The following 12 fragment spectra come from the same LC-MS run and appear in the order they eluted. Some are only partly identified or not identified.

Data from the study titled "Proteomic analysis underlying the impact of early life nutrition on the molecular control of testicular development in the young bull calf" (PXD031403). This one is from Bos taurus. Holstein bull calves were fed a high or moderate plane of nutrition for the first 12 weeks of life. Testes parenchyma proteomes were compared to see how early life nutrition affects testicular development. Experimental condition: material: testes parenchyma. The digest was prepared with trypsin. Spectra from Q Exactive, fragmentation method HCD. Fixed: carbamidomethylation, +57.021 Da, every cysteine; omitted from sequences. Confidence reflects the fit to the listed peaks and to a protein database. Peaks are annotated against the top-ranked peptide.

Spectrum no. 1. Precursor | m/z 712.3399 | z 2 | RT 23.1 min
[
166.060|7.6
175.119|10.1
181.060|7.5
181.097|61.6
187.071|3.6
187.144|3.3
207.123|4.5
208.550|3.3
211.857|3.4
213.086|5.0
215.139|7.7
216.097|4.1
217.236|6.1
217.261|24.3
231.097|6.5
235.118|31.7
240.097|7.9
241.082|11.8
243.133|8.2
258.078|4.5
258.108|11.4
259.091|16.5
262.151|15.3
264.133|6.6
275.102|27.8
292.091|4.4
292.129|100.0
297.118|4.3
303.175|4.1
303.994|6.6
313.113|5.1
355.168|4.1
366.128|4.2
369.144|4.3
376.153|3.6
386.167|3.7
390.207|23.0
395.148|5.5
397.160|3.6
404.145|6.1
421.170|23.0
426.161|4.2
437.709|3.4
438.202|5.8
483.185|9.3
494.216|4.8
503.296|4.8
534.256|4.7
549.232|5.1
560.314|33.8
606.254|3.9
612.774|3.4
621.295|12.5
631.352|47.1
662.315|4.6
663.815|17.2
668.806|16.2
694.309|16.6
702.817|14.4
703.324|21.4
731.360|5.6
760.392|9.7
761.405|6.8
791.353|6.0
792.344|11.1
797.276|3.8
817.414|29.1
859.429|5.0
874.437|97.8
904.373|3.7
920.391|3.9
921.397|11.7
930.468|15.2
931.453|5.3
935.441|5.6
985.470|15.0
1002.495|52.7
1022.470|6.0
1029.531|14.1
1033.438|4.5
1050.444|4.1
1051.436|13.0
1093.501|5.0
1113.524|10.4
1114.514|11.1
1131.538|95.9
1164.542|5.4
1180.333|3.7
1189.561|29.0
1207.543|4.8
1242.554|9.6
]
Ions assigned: {"y1": 175.119, "y2": 262.151, "y3": 390.207, "y4": 503.296, "y5": 560.314, "y6": 631.352, "y7": 760.392, "y8": 817.414, "y9": 874.437, "y10": 1002.495, "y11": 1131.538, "b2": 292.129, "b3": 421.170, "b4": 549.232, "b5": 606.254, "y10-NH3": 985.470, "y11-H2O": 1113.524, "y11-NH3": 1114.514, "y12-NH3": 1242.554, "y12-H2O^2+": 621.295, "b2-NH3": 275.102, "b3-NH3": 404.145, "a2": 264.133, "prec-NH3^2+": 703.324, "internal-GE": 187.071, "internal-QS": 216.097, "internal-QE-H2O": 240.097, "internal-QE": 258.108, "internal-QEQ": 386.167}
Match: YQEQGGEAGLQSR with an M+1 precursor, 90%
Calculated monoisotopic mass: 1421.6535 Da

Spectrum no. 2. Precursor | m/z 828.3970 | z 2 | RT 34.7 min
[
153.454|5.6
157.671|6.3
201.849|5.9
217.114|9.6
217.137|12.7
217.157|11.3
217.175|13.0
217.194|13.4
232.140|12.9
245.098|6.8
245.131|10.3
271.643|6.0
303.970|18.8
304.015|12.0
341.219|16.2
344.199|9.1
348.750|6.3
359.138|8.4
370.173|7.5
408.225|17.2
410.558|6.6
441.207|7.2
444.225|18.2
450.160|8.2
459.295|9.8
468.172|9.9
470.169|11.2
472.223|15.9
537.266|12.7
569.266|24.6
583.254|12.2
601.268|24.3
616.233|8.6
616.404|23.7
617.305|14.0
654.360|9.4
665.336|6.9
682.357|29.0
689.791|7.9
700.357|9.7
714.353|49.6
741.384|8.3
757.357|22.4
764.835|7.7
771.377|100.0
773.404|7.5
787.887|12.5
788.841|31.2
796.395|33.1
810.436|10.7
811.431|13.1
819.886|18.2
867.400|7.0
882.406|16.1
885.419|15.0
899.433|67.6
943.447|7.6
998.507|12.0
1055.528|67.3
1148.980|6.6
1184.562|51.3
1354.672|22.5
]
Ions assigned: {"y2": 232.140, "y6": 617.305, "y7": 714.353, "y8": 771.377, "y9": 899.433, "y10": 998.507, "y11": 1055.528, "y12": 1184.562, "y14": 1354.672, "b4": 359.138, "b5": 472.223, "b6": 601.268, "b8": 757.357, "b9": 885.419, "y9-NH3": 882.406, "b5-CH4SO": 408.225, "b6-CH4SO": 537.266, "b6-H2O": 583.254, "b9-H2O": 867.400, "a5": 444.225, "prec-CH4SO^2+": 796.395, "prec-NH3^2+": 819.886, "internal-PM[Oxidation]": 245.098}
Match: GPM[Oxidation]GLEGVQGPP[Oxidation]GSQGR, 55% or GP[Oxidation]MGLEGVQGPP[Oxidation]GSQGR, 15%

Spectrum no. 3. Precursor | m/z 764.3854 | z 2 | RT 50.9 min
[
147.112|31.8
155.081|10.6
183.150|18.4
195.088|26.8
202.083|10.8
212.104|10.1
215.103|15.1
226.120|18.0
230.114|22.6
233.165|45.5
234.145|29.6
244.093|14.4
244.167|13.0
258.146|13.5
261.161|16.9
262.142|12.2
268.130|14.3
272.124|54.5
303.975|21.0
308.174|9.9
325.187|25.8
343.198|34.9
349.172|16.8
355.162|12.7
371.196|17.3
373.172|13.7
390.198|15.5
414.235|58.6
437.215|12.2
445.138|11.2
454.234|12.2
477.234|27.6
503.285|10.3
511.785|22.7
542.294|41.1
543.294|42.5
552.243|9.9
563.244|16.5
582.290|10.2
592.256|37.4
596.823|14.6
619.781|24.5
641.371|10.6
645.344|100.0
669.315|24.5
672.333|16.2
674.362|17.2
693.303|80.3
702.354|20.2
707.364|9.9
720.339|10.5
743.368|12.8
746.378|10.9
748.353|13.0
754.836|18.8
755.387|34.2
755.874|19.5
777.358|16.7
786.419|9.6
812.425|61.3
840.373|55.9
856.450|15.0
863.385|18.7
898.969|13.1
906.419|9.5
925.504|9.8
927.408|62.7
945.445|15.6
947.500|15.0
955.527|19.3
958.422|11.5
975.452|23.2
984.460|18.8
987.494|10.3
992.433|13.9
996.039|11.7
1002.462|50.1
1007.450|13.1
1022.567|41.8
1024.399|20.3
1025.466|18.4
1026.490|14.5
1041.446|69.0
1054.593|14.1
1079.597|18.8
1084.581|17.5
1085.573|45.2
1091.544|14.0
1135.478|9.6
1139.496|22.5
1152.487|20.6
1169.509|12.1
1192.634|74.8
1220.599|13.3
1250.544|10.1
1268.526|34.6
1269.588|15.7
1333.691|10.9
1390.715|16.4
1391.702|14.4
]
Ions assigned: {"y1": 147.112, "y2": 262.142, "y3": 390.198, "y4": 503.285, "y9": 1091.544, "y10": 1220.599, "y11": 1333.691, "y12": 1390.715, "b2": 195.088, "b3": 308.174, "b4": 437.215, "b9": 1025.466, "y3-NH3": 373.172, "b7-NH3": 748.353, "b9-H2O": 1007.450, "prec-NH3^2+": 755.874}
Match: HGLETQVMELQDK, 70%

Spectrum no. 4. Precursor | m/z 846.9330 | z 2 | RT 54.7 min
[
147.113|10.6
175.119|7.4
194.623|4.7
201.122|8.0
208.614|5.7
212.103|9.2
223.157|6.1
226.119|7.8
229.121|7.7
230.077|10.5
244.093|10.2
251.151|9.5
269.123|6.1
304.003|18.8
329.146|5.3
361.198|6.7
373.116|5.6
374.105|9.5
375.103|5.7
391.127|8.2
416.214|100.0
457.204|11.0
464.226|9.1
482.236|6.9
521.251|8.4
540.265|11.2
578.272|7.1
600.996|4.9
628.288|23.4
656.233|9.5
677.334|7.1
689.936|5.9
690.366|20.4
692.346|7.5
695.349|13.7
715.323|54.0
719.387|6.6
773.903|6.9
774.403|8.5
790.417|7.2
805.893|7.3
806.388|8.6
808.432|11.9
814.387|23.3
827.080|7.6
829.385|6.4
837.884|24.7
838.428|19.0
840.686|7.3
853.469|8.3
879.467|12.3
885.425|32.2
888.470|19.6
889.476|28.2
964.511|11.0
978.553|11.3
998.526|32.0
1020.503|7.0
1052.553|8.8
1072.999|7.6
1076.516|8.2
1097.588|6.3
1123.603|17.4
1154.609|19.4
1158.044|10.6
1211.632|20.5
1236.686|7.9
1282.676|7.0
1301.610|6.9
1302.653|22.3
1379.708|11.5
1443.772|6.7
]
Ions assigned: {"y1": 147.113, "y4": 416.214, "y6": 628.288, "y7": 715.323, "y8": 814.387, "y9": 885.425, "y10": 998.526, "y11": 1097.588, "y12": 1154.609, "y13": 1211.632, "y14": 1282.676, "y15": 1379.708, "y15^2+": 690.366, "b7": 482.236, "b10": 695.349, "b11": 808.432, "b12": 879.467, "b13": 978.553, "y18-H2O^2+": 773.903, "y18-NH3^2+": 774.403, "b7-H2O": 464.226, "b8-H2O": 521.251, "b9-H2O": 578.272, "b10-H2O": 677.334, "b11-H2O": 790.417, "prec-NH3^2+": 838.428, "internal-GGP": 212.103, "internal-GPA": 226.119}
Match: AGAGGPAGGVLAVSPDPGDK, 99%
Calculated monoisotopic mass: 1691.8479 Da | Protein's organism: Bos taurus

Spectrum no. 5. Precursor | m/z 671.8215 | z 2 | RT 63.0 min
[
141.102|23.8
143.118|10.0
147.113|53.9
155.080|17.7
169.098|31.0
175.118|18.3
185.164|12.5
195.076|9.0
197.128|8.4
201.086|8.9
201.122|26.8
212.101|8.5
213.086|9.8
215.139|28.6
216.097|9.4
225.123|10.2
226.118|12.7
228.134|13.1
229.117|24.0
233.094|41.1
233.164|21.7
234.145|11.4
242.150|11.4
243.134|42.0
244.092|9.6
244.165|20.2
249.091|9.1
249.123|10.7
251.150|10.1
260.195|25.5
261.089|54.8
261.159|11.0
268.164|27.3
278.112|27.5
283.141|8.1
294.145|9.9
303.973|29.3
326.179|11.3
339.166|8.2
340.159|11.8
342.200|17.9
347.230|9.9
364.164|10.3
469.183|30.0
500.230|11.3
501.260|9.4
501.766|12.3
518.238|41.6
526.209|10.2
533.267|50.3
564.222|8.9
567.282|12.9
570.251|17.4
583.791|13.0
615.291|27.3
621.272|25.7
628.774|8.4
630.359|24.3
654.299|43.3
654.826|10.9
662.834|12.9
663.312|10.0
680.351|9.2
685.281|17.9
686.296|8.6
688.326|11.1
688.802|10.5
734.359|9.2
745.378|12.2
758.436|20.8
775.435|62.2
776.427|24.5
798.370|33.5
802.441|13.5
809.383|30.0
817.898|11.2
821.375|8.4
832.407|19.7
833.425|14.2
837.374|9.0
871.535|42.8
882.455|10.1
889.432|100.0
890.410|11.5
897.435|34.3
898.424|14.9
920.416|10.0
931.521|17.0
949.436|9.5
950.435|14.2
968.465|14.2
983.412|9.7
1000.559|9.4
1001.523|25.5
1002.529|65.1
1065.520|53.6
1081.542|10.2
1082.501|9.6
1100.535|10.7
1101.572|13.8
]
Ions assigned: {"y1": 147.113, "y2": 294.145, "y4": 570.251, "y5": 685.281, "y6": 798.370, "y7": 897.435, "y8": 968.465, "y9": 1065.520, "y9^2+": 533.267, "b2": 278.112, "y9-CH4SO": 1001.523, "b2-NH3": 261.089, "prec-NH3^2+": 663.312}
Match: YNPAVIDFEM[Oxidation]K, 99%
Calculated monoisotopic mass: 1341.6275 Da | Protein's organism: Bos taurus

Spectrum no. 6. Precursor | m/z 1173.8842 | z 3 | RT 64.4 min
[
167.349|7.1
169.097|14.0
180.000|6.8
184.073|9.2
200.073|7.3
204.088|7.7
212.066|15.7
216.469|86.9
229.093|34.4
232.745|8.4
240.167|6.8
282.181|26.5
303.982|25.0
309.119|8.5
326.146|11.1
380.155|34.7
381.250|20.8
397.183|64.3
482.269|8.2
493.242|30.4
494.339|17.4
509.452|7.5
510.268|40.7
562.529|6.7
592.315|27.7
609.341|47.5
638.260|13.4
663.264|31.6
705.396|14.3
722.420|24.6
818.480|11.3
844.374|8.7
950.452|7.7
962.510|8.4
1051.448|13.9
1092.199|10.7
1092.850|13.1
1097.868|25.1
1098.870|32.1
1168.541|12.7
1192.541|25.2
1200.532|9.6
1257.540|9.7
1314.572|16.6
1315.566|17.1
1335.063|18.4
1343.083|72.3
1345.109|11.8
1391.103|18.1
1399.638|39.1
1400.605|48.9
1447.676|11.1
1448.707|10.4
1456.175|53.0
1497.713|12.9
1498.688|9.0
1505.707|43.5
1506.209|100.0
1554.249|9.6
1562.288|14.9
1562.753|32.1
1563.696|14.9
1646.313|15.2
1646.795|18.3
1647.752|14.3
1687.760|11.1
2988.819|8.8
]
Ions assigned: {"y5": 638.260, "y8": 950.452, "y11": 1192.541, "y18^2+": 1051.448, "y21^2+": 1200.532, "y22^2+": 1257.540, "y23^2+": 1314.572, "y24^2+": 1343.083, "y25^2+": 1399.638, "y26^2+": 1456.175, "y27^2+": 1505.707, "y30^2+": 1646.313, "y30^3+": 1097.868, "b2": 229.093, "b3": 326.146, "b4": 397.183, "b5": 510.268, "b6": 609.341, "b7": 722.420, "y25-NH3^2+": 1391.103, "y26-NH3^2+": 1447.676, "b2-NH3": 212.066, "b3-NH3": 309.119, "b4-NH3": 380.155, "b5-NH3": 493.242, "b6-NH3": 592.315, "b7-NH3": 705.396, "b8-NH3": 818.480, "internal-PA": 169.097, "internal-PAI": 282.181, "internal-PAIV": 381.250, "internal-PAIVI": 494.339, "y27^2+ M+1": 1506.209}
Match: NNPAIVIIGNNGQIHYDHQNDGANQALSSCQ[Deamidated]R, 85%
Calculated monoisotopic mass: 3518.6345 Da | Protein's organism: Bos taurus

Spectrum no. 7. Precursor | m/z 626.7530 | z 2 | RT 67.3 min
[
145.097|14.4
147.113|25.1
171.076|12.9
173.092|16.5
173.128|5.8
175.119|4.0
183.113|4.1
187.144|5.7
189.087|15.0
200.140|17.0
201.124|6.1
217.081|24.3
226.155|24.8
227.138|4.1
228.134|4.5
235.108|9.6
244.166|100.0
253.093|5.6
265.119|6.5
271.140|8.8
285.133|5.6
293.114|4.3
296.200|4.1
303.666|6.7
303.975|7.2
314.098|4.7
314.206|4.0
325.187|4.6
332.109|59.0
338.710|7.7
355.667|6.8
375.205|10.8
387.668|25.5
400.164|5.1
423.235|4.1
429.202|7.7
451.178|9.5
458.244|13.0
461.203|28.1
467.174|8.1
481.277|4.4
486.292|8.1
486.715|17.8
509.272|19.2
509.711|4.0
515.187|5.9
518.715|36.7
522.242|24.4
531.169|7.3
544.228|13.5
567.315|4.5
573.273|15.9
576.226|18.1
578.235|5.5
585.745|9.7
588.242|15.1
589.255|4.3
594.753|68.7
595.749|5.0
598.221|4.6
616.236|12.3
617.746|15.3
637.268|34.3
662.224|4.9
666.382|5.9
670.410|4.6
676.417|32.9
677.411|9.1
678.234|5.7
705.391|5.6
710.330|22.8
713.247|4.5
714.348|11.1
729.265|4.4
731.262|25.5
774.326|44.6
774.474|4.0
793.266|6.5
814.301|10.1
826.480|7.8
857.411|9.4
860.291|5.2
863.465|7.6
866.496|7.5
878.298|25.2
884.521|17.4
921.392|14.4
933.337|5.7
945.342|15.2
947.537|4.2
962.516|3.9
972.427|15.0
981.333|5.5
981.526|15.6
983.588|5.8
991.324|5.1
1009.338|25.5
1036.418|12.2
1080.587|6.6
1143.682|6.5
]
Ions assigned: {"y1": 147.113, "y2": 244.166, "y3": 375.205, "y4": 522.242, "y5": 637.268, "y6": 774.326, "y6^2+": 387.668, "y7": 921.392, "y7^2+": 461.203, "y8": 1036.418, "y8^2+": 518.715, "y9^2+": 576.226, "b2": 217.081, "b3": 332.109, "b5": 616.236, "b6": 731.262, "b7": 878.298, "b8": 1009.338, "y2-H2O": 226.155, "y2-NH3": 227.138, "y4-CH4SO": 458.244, "y5-CH4SO": 573.273, "y6-CH4SO": 710.330, "y6-CH4SO^2+": 355.667, "y7-CH4SO^2+": 429.202, "y8-CH4SO": 972.427, "y8-CH4SO^2+": 486.715, "y8-H2O^2+": 509.711, "y9-CH4SO^2+": 544.228, "b3-H2O": 314.098, "b5-H2O": 598.221, "b6-H2O": 713.247, "b7-CH4SO": 814.301, "b7-H2O": 860.291, "b8-CH4SO": 945.342, "b8-H2O": 991.324, "a2": 189.087, "a5": 588.242, "prec-CH4SO^2+": 594.753, "prec-H2O^2+": 617.746, "internal-HD": 253.093, "internal-FH": 285.133, "internal-DFH": 400.164, "internal-DDFH": 515.187, "internal-HDM[Oxidation]M": 531.169}
Match: TDDFHDM[Oxidation]MPK, 98%
Calculated monoisotopic mass: 1251.4900 Da | Protein's organism: Bos taurus

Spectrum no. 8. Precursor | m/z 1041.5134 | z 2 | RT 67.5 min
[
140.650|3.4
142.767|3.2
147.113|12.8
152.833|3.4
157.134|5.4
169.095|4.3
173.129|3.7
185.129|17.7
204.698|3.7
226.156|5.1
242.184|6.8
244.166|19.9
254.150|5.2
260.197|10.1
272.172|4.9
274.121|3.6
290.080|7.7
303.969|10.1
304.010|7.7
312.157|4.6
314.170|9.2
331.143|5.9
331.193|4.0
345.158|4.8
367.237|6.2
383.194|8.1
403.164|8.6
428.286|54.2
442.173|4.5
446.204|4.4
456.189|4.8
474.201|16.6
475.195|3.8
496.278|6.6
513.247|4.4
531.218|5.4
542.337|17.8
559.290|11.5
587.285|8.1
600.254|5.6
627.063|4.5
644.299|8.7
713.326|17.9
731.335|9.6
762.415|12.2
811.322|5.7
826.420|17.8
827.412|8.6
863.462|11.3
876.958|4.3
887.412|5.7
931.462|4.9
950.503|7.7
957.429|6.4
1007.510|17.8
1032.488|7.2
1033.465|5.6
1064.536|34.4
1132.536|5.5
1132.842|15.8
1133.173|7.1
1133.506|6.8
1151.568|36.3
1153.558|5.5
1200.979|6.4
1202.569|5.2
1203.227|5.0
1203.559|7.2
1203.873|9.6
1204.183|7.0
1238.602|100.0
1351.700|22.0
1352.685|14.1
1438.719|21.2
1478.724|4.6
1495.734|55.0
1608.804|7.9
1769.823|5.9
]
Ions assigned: {"y1": 147.113, "y2": 260.197, "y4": 428.286, "y5": 542.337, "y7": 762.415, "y8": 863.462, "y9": 950.503, "y10": 1007.510, "y11": 1064.536, "y12": 1151.568, "y13": 1238.602, "y14": 1351.700, "y15": 1438.719, "y16": 1495.734, "y17": 1608.804, "b2": 185.129, "b3": 314.170, "b4": 474.201, "b5": 587.285, "b6": 644.299, "b7": 731.335, "b9": 931.462, "b12": 1132.536, "y2-H2O": 242.184, "y16-NH3": 1478.724, "b4-H2O": 456.189, "b7-H2O": 713.326, "b8-H2O": 826.420, "a2": 157.134, "a4": 446.204, "a5": 559.290, "internal-PA": 169.095, "internal-CL": 274.121, "internal-EC": 290.080, "internal-CLG": 331.143, "internal-LEC": 403.164}
Match: ALECLGSISSGGSTGYNPALK, 75%

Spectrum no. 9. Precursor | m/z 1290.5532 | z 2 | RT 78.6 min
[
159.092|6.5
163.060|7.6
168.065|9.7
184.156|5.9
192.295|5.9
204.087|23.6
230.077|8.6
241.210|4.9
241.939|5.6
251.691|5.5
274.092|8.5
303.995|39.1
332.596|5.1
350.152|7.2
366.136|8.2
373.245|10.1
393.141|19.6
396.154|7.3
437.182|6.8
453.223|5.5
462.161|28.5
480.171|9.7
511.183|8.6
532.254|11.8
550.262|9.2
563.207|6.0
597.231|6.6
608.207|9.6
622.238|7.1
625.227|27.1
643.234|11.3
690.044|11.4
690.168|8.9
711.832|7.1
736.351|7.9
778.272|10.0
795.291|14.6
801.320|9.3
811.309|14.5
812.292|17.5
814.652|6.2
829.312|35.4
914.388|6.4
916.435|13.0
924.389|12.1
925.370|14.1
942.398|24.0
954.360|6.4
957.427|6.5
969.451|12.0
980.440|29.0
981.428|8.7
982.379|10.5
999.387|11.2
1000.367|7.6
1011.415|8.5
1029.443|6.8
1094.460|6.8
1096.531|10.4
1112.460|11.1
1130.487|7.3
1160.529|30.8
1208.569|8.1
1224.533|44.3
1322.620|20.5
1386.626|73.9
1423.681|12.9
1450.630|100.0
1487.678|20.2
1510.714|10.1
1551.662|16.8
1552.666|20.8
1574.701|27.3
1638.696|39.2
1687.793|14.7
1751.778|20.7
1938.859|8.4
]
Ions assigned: {"y3": 373.245, "y6": 736.351, "y8": 980.440, "y10": 1224.533, "y12": 1450.630, "y13": 1551.662, "y14": 1638.696, "y15": 1751.778, "y16^2+": 969.451, "b2": 230.077, "b3": 393.141, "b4": 480.171, "b5": 643.234, "b6": 829.312, "b7": 942.398, "b8": 1029.443, "b9": 1130.487, "y10-CH4SO": 1160.529, "y12-CH4SO": 1386.626, "y13-CH4SO": 1487.678, "y14-CH4SO": 1574.701, "y15-CH4SO": 1687.793, "b4-H2O": 462.161, "b5-H2O": 625.227, "b6-H2O": 811.309, "b6-NH3": 812.292, "b7-H2O": 924.389, "b7-NH3": 925.370, "b8-H2O": 1011.415, "b9-H2O": 1112.460, "a6": 801.320, "internal-YW": 350.152, "internal-SYW": 437.182, "internal-SYWL": 550.262, "internal-PM[Oxidation]SM[Oxidation]E": 608.207, "immonium W": 159.092, "y13 M+1": 1552.666}
Match: NDYSYWLSTPEPM[Oxidation]PM[Oxidation]SM[Oxidation]EP[Oxidation]LK, 40% or NDYSYWLSTPEP[Oxidation]MPM[Oxidation]SM[Oxidation]EP[Oxidation]LK, 15% or NDYSYWLSTPEPM[Oxidation]P[Oxidation]MSM[Oxidation]EP[Oxidation]LK, 10%

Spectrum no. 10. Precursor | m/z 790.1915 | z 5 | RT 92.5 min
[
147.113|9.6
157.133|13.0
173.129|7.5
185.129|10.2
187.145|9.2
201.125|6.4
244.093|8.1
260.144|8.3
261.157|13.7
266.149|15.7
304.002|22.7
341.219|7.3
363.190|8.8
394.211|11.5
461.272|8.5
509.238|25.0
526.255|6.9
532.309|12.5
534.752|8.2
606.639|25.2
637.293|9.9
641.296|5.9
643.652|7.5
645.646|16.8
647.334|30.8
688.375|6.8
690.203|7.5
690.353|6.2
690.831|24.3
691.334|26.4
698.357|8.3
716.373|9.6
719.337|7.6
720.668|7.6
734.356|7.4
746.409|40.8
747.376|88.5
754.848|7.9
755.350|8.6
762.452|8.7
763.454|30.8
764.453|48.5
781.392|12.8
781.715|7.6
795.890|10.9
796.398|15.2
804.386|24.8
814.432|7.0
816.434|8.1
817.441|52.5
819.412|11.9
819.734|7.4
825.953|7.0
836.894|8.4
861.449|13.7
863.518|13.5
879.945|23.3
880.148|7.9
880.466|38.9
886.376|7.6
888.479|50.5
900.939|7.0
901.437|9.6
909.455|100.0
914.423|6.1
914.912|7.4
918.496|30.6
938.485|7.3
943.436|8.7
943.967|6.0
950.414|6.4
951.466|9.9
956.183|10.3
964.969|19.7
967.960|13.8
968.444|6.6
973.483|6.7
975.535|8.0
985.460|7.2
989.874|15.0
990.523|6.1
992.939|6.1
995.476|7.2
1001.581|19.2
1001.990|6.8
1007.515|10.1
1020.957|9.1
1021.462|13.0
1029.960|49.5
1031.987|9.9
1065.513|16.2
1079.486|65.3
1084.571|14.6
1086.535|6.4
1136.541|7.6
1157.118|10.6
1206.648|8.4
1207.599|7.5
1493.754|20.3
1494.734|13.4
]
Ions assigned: {"y1": 147.113, "y3": 363.190, "y13^2+": 754.848, "y14^2+": 804.386, "y16^2+": 909.455, "y16^3+": 606.639, "y17^2+": 973.483, "y25^3+": 951.466, "b9": 901.437, "b12^2+": 641.296, "b13^2+": 690.831, "b14": 1493.754, "b14^2+": 747.376, "b15^2+": 795.890, "b17^2+": 879.945, "b18^2+": 943.967, "b20^2+": 1065.513, "y16-NH3^2+": 900.939, "y17-NH3^2+": 964.969, "y19-NH3^2+": 1086.535, "internal-PPA": 266.149, "internal-PPAQ": 394.211, "internal-PPAQD": 509.238, "internal-PPAQDQ": 637.293, "b13^2+ M+1": 691.334, "y13^2+ M+1": 755.350, "b15^2+ M+1": 796.398}
Match: DGKLN[Deamidated]GSEVGHWVLPPAQDQPLVEANHLLHESDTDK, 80%

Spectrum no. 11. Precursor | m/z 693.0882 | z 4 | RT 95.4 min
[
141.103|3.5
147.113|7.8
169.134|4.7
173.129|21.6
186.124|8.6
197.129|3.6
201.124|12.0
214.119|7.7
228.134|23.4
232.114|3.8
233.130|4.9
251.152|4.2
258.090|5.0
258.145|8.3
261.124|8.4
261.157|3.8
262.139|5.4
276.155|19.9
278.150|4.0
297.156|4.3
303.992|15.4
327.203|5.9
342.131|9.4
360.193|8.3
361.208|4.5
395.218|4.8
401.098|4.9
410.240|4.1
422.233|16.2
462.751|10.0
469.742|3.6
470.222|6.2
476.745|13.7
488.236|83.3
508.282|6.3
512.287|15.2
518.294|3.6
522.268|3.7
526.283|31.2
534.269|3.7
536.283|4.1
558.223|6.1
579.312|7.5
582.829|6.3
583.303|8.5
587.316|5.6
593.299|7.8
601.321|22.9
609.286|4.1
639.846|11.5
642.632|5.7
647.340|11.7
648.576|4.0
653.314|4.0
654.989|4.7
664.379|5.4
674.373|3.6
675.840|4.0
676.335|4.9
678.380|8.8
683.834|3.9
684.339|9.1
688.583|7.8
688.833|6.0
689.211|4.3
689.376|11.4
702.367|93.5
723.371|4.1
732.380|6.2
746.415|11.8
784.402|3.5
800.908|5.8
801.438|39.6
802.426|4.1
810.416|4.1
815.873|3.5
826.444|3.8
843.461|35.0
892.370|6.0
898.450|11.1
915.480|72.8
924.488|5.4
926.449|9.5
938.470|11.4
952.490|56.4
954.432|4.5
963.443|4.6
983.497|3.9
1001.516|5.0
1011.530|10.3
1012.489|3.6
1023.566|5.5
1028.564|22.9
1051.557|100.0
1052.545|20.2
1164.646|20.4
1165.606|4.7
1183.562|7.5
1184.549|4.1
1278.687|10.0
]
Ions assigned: {"y4": 518.294, "y5": 647.340, "y6": 746.415, "y7": 843.461, "y7^2+": 422.233, "y9": 1001.516, "y12^2+": 675.840, "y13^2+": 732.380, "y14^2+": 800.908, "y14^3+": 534.269, "y20^3+": 784.402, "b2": 258.090, "b7": 892.370, "b13^2+": 815.873, "b16^2+": 963.443, "b16^3+": 642.632, "y3-H2O^2+": 186.124, "y7-NH3": 826.444, "y9-H2O": 983.497, "y13-H2O^2+": 723.371, "b16-H2O^2+": 954.432, "prec-NH3^4+": 688.583, "y12^2+ M+1": 676.335, "prec-NH3^4+ M+1": 688.833}
Match: CPCVDLFYLHLPDHGTPVEETLR with an M+1 precursor, 90%
Calculated monoisotopic mass: 2767.3098 Da

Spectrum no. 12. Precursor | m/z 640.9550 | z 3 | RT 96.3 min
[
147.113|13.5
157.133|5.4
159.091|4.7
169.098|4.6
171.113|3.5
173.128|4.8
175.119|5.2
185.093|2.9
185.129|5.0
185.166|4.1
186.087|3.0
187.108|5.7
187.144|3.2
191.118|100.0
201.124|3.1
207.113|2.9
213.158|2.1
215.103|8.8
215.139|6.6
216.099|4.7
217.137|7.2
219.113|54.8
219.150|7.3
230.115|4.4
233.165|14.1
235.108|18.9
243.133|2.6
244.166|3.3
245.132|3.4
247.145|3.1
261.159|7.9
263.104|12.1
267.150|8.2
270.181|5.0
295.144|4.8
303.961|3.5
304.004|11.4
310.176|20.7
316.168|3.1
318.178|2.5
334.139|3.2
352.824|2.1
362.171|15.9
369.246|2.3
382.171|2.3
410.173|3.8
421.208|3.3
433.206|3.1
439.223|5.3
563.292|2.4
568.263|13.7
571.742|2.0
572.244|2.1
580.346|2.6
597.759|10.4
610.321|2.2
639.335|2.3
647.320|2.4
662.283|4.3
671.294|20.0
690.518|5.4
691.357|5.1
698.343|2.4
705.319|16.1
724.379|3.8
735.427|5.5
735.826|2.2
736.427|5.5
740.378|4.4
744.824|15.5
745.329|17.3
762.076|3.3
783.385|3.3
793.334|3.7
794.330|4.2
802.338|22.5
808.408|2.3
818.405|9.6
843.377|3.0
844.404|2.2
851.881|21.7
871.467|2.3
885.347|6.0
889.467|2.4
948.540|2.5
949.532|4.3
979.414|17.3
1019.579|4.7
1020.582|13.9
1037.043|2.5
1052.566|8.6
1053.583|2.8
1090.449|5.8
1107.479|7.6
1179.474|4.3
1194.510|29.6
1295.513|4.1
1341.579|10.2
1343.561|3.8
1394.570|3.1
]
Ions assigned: {"y1": 147.113, "y2": 310.176, "y3": 439.223, "y4": 568.263, "y5": 705.319, "y6": 818.405, "y8": 1107.479, "y9": 1194.510, "y9^2+": 597.759, "y10": 1341.579, "y10^2+": 671.294, "y11^2+": 744.824, "y12^2+": 802.338, "y13^2+": 851.881, "b2": 219.113, "b3": 318.178, "b4": 433.206, "y3-H2O": 421.208, "y8-NH3": 1090.449, "y10-H2O^2+": 662.283, "y11-H2O^2+": 735.826, "y12-H2O^2+": 793.334, "a2": 191.118, "internal-VD-CO": 187.108, "internal-FS-CO": 207.113, "internal-VD": 215.103, "internal-FV-CO": 219.150, "internal-FS": 235.108, "internal-FV": 247.145, "internal-DF": 263.104, "internal-FF-CO": 267.150, "internal-FF": 295.144, "internal-FVD": 362.171, "internal-DFF": 410.173, "y11^2+ M+1": 745.329}
Match: AFVDFFSQ[Deamidated]CLHEEYK, 90%
Calculated monoisotopic mass: 1919.8400 Da | Protein's organism: Bos taurus